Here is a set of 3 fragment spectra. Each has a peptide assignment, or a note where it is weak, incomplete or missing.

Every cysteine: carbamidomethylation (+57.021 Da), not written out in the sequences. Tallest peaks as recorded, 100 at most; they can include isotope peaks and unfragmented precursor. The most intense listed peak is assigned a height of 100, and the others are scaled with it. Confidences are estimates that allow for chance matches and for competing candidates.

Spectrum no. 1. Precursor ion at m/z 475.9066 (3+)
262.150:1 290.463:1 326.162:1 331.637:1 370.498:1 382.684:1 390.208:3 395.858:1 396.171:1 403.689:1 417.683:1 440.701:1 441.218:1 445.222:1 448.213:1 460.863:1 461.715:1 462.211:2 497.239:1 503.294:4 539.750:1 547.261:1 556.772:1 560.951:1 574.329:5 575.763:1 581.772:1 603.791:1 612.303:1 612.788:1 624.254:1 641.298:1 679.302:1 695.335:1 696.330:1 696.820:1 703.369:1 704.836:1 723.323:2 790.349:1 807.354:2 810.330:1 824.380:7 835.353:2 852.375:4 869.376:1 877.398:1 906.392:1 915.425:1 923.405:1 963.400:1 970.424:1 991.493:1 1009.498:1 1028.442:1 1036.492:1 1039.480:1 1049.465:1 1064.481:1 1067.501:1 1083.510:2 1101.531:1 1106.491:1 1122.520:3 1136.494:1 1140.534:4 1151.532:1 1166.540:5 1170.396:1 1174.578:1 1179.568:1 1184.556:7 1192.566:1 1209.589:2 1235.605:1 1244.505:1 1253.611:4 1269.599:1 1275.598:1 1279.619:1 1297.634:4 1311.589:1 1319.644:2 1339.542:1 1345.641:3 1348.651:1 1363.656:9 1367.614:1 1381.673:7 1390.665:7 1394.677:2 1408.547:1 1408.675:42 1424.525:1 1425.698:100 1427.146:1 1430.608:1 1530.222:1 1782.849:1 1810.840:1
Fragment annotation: no assignments
Shortlist: no peptide assigned
Neutral mass: 1424.698 Da

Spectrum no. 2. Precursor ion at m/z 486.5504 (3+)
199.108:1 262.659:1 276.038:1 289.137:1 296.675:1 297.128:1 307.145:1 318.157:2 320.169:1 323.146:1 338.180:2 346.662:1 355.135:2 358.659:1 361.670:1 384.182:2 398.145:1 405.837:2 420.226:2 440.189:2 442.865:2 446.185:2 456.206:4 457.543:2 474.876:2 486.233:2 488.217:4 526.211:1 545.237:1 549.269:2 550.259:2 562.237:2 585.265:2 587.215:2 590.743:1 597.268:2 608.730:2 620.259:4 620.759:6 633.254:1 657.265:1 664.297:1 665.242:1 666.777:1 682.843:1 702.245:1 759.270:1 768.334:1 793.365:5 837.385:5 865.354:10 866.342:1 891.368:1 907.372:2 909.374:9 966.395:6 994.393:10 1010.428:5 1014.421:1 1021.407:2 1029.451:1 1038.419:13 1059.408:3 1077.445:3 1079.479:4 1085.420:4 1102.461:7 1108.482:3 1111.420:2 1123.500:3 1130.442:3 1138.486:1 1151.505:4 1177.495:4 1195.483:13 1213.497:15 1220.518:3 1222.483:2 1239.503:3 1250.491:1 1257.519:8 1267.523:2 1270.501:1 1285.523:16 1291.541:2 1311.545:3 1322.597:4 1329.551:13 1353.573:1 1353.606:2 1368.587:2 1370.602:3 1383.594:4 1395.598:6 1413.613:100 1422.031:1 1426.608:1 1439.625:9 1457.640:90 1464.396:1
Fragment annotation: y2 = 307.145, y3 = 420.226, y4 = 549.269, y5 = 702.245, y6 = 759.270, y10 = 1257.519, y11 = 1370.602, y11(3+) = 457.543, b3 = 338.180, b8 = 909.374, b9 = 1038.419, b10 = 1151.505, y9-H2O = 1102.461, y10-H2O = 1239.503, y10-H2O(2+) = 620.259, y11-NH3 = 1353.573, b3-H2O = 320.169, b8-H2O = 891.368, b8-H2O(2+) = 446.185, a9 = 1010.428, a10 = 1123.500, parent = 1457.640, y10-H2O(2+)+i = 620.759
Shortlist:
1. SLHTLFGDELCK plus a calcium ion in place of two protons (+37.947 Da), site not determined [40%]
Neutral mass: 1456.629 Da

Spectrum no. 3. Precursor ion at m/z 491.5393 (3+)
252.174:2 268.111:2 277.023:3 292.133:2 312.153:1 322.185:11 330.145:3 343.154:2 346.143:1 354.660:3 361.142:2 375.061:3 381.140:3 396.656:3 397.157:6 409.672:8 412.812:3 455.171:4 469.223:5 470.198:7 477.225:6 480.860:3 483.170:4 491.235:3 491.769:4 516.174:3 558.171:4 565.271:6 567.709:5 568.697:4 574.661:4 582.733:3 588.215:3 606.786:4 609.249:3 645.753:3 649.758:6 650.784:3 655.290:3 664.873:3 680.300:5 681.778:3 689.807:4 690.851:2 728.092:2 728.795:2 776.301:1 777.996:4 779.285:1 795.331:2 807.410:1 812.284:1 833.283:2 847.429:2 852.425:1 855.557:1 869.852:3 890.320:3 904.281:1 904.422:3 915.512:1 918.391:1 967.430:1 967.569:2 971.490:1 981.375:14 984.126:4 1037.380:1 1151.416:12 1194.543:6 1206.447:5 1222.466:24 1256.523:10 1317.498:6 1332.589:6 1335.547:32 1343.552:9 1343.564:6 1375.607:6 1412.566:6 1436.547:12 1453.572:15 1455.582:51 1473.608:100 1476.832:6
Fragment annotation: y2 = 322.185, y4 = 565.271, y5 = 680.300, y6 = 833.283, y10 = 1256.523, y11 = 1343.564, b10 = 1151.416, b7-NH3 = 776.301, b8-H2O = 890.320
Shortlist:
1. ESVQVPDDQDFR and a potassium ion in place of a proton (+37.956 Da), position not fixed by the fragments [40%]
Neutral mass: 1471.596 Da

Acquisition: Species of origin: Homo sapiens. Proteolysis was carried out with trypsin. Mass spectrometer: Q Exactive. The peak lists were processed by MaxQuant, which moves fragments of known charge to their 1+ m/z.